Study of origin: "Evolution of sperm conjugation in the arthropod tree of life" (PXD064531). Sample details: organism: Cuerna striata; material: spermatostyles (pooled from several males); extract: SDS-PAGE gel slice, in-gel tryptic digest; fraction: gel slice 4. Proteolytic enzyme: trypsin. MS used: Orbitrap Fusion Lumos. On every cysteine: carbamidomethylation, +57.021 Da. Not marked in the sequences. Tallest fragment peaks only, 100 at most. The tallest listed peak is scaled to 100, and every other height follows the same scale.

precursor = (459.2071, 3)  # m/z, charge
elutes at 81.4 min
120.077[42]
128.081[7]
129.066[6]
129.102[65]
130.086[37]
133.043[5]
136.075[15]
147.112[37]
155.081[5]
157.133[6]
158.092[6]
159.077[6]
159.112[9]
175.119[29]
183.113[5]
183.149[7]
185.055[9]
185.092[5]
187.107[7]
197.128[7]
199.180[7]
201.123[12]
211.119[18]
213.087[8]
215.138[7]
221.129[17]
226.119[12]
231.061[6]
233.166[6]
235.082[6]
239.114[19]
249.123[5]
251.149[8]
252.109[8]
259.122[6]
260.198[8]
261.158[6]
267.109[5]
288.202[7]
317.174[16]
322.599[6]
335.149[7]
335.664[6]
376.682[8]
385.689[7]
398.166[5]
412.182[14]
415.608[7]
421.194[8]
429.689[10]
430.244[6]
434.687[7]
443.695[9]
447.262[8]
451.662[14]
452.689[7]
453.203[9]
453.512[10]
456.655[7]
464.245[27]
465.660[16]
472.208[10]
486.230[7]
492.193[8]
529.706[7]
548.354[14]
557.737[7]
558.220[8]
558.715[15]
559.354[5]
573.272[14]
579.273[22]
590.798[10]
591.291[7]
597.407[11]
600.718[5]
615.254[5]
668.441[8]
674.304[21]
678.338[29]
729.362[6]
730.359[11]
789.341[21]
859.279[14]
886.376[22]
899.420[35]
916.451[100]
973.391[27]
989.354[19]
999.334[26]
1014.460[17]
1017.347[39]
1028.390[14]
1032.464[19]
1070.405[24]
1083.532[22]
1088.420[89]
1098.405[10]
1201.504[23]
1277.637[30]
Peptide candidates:
* DDLFDTNASVIK plus a calcium ion in place of two protons (+37.947 Da), site not determined - 90%
What each peak is:
129.102  y1-H2O
130.086  y1-NH3
147.112  y1
215.138  y4-NH3^2
231.061  b2
260.198  y2
434.687  y8-NH3^2
453.203  precursor-H2O^3
573.272  y10^2
859.279  b7
989.354  a9
999.334  b9-H2O
1014.460  y9-H2O
1017.347  b9
1032.464  y9
1098.405  b10-H2O